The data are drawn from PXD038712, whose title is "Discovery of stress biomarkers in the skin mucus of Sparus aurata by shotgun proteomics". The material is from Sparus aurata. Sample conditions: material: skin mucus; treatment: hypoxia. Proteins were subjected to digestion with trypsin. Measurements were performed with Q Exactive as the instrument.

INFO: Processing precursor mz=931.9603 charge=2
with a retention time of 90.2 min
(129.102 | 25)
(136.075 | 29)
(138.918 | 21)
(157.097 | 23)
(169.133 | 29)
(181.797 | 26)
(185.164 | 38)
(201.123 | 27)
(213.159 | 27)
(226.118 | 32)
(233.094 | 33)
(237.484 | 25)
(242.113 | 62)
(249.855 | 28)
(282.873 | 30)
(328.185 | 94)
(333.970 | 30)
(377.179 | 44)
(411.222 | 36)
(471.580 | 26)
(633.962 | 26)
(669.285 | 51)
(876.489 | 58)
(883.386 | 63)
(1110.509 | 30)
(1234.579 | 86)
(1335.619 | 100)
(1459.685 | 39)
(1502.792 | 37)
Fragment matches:
y(6) 669.285
y(8) +VD 883.386
y(10) +NL 1110.509
y(12) +PQ 1335.619
b(2) +LV 213.159
b(3) +D 328.185
y(1)-H2O 129.102
a(2) 185.164
Top candidate: LVDLSPQNLVDC[+57.0215]SSTSK
Est. probability: 0.90
Modifications: carbamidomethylation on C12
Chemical formula: C77H131N21O30S
Mass error: -1.7 ppm
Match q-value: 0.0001
Source protein: Cystein proteinase inhibitor protein salarin (CTSS, A0A671VG63)
Protein positions: 178-194